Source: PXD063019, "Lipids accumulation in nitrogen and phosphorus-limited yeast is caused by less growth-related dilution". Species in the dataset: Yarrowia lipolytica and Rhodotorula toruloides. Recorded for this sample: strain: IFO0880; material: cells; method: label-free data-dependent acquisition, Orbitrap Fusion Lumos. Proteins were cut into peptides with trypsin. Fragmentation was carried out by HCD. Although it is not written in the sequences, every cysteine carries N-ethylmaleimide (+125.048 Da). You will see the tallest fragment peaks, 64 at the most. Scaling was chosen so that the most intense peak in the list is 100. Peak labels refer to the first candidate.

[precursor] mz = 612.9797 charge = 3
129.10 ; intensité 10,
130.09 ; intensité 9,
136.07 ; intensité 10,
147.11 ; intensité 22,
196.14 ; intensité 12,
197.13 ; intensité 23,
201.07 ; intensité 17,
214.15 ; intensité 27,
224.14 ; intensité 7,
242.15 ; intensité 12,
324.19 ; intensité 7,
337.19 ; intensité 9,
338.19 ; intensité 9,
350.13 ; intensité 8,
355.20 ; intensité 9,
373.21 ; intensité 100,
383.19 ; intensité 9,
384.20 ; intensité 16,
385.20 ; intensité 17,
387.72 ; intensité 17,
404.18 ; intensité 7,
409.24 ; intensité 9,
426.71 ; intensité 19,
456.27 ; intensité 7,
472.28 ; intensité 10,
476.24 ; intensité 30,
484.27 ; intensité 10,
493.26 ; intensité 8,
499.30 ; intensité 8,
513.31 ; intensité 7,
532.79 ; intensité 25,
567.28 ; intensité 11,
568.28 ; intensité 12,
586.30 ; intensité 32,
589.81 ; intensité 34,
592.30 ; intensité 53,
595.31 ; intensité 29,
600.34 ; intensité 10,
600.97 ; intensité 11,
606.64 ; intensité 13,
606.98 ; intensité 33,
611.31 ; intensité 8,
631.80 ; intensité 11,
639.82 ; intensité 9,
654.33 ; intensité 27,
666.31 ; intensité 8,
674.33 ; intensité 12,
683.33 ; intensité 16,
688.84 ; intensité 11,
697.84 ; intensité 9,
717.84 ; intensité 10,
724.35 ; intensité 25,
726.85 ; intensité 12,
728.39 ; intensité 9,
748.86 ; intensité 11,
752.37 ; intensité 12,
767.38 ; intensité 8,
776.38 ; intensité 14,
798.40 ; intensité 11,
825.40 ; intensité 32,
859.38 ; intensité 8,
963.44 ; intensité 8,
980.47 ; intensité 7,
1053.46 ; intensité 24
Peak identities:
y1-H2O: 129.10
y1-NH3: 130.09
y1: 147.11
a2: 214.15
b2-H2O: 224.14
b2: 242.15
b3-NH3: 324.19
y3-H2O: 355.20
y3: 373.21
y4: 472.28
y5: 600.34
precursor-H2O^3: 606.98
y11^2: 611.31
y6: 728.39
y14^2: 748.86
y15^2: 798.40
y8-NH3: 963.44
y8: 980.47
Assignment: QIVSSTGALDLQQVPEK with an aluminium ion in place of three protons (+23.958 Da); the site is not settled (0.90)